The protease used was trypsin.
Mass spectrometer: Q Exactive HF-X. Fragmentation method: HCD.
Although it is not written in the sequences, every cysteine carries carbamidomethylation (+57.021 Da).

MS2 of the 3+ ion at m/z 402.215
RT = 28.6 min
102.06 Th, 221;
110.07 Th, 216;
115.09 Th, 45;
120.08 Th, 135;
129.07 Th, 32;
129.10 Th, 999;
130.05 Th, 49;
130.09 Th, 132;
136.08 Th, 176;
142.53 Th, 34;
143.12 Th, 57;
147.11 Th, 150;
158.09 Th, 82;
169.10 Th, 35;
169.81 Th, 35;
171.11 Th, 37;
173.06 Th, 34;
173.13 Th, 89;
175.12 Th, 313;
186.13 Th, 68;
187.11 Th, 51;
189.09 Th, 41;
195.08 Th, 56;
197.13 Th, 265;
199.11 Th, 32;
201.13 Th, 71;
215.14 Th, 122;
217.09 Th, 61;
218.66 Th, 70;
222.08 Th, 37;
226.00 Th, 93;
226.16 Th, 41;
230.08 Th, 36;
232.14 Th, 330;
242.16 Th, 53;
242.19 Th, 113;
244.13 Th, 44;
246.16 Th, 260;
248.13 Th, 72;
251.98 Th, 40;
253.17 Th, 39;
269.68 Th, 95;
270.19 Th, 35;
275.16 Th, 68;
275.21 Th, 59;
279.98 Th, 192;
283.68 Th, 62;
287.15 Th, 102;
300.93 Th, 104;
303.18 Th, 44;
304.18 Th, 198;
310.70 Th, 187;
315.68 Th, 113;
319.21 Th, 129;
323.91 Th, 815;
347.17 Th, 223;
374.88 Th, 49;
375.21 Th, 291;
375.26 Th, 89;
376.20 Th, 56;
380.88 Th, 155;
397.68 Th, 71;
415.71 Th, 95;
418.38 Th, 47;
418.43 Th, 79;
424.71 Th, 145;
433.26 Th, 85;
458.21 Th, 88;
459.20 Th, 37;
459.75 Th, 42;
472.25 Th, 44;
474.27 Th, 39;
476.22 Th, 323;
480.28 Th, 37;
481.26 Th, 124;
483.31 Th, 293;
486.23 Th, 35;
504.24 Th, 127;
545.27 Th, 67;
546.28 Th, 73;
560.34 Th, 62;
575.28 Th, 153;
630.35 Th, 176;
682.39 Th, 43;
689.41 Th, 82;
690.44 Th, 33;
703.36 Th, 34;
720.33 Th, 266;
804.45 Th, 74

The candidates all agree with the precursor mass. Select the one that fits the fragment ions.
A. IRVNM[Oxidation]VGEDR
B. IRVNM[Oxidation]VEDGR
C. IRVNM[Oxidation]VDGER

B

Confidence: 99%
Peak labels: 102.06 [Imm-E]; 158.09 [y1-NH3]; 175.12 [y1]; 232.14 [y2]; 242.16 [b4^2]; 253.17 [b2-NH3]; 270.19 [b2]; 315.68 [b5^2]; 347.17 [y3]; 380.88 [precursor-CH4SO^3]; 458.21 [y4-H2O]; 476.22 [y4]; 483.31 [b4]; 546.28 [y9^2]; 575.28 [y5]; 630.35 [b5]